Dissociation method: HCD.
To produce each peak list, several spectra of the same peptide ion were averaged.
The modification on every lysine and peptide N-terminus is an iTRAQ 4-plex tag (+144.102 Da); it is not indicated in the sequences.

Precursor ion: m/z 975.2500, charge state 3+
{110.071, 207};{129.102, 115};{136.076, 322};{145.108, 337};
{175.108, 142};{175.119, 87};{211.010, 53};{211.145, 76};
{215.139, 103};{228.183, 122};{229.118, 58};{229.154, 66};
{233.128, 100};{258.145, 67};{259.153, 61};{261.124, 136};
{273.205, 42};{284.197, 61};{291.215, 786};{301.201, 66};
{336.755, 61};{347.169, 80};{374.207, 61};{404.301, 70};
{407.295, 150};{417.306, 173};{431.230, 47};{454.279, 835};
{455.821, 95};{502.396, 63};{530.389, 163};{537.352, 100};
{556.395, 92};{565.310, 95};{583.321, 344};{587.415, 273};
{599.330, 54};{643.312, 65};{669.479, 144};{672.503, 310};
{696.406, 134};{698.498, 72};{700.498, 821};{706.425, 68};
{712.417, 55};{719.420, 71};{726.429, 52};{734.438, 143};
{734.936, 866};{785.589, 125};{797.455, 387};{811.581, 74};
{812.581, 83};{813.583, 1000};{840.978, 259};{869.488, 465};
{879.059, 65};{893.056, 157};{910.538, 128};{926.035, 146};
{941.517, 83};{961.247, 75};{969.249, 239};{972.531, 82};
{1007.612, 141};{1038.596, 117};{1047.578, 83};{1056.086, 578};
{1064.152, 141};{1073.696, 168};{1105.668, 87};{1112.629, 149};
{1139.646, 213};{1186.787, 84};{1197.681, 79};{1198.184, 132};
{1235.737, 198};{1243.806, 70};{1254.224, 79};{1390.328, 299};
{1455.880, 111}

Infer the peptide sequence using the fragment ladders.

From precursor m/z 975.2500 and charge 3+, the neutral mass comes to 2922.728 Da.

The y ladder begins at 19.018 (water plus a proton) and is read from the C-terminus:
y1 291.215: +272.197 = K(+144.10)
y2 454.279: +163.064 = Y
y3 583.321: +129.042 = E
y4 696.406: +113.085 = L/I
y5 797.455: +101.049 = T
y6 910.538: +113.083 = L/I
y7 1038.596: +128.058 = Q
y8 1139.646: +101.050 = T
Subtracting the last y ion from MH+: 1784.09 = residues not identified by this step

Here is the b series, read from the N-terminus and starting from a proton (1.007):
b1 417.306: +416.299 = K(+144.10) with the terminal +144.10
b2 530.389: +113.083 = L/I
b3 587.415: +57.026 = G
b4 700.498: +113.083 = L/I
b5 813.583: +113.085 = L/I
b7 1073.696: +260.113 = a mass that would fit L/I + M(+15.99), or P + Y
b8 1186.787: +113.091 = L/I
b9 1243.806: +57.019 = G
b11 1455.880: +212.074 = a mass that would fit D + P

Given the precursor mass, the b ion at 1455.880 and the y ion at 1139.646 break bonds that are 329.22 apart: a mass that would fit G + K(+144.10)

Combined: KLGLL(260.113 Da)LG(212.074 Da)(329.22 Da)TQLTLEYK. These steps give only the mass of each gap. Read L as L or I.

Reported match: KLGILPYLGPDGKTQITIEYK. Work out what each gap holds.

260.113: PY, 260.116 by calculation
212.074: PD, 212.080 by calculation
329.22: GK(itraq4), 329.218 by calculation
Calculated mass 2922.728 Da; observed 2922.728 Da.

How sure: 0.99
Annotated peaks: y1 291.215, y2 454.279, y3 583.321, y4 696.406, y5 797.455, y6 910.538, y7 1038.596, y8 1139.646, y9 2+ 706.425, y10 2+ 734.936, y12 2+ 840.978, y13 2+ 869.488, y14 2+ 926.035, y16 2+ 1056.086, y17 2+ 1112.629, y19 2+ 1197.681, y20 2+ 1254.224, b1 417.306, b2 530.389, b3 587.415, b4 700.498, b5 813.583, b5 2+ 407.295, b6 2+ 455.821, b7 1073.696, b7 2+ 537.352, b8 1186.787, b9 1243.806, b11 1455.880, b13 2+ 893.056, b15 2+ 1007.612, b16 2+ 1064.152, b19 2+ 1235.737, y1-H2O 273.205, y3-H2O 565.310, y10-NH3 2+ 726.429, y16-NH3 2+ 1047.578, b17-H2O 2+ 1105.668, a2 502.396, a4 672.503, a5 785.589, prec-H2O 3+ 969.249, int(LP) 211.145, int(IT) 215.139, int(PY-CO) 233.128, int(PY) 261.124, int(LGI) 284.197, int(LPY) 374.207, int(PYLG) 431.230, int(PYLGPD) 643.312, immonium Y 136.076, tag ion 145.108, y19 2+ isotope 1198.184